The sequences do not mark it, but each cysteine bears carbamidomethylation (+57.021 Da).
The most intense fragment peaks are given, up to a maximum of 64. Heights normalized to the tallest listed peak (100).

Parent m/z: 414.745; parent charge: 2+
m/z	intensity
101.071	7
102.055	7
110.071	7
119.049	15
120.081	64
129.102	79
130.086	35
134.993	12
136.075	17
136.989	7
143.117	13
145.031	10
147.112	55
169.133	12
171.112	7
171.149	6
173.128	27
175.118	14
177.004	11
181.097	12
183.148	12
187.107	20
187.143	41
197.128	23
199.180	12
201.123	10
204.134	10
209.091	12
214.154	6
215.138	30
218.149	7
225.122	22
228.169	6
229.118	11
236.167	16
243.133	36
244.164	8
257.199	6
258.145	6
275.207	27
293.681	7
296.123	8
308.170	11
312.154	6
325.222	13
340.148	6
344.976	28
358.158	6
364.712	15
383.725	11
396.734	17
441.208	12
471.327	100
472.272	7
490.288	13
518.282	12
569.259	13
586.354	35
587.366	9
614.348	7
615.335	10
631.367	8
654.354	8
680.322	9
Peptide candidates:
1. (+27.99)-TLDPVKK	medium
2. T(+27.99)LDPVKK	very low
The doubt is over which residue is modified.
From protein: Luminal-binding protein 2 (bip2, Q8T869) | Taxon: Dictyostelium discoideum | Precursor neutral mass: 827.475 Da
Assigned peaks (top candidate): {"102.055": "a1", "129.102": "y1-18", "130.086": "y1-17", "147.112": "y1", "215.138": "a2", "225.122": "b2-18", "236.167": "y4^2+", "243.133": "b2", "257.199": "y2-18", "275.207": "y2", "293.681": "y5^2+", "312.154": "int DPV", "325.222": "int PVK", "340.148": "b3-18", "358.158": "b3", "471.327": "y4", "586.354": "y5"}

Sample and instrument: The study's record names Dictyostelium discoideum and Salmonella enterica subsp. enterica serovar Typhimurium str. 14028S. Recorded for this sample: fraction: gel slice 4. Proteolysis was carried out with trypsin. Peptides were fragmented with HCD and the spectra were recorded on Q Exactive.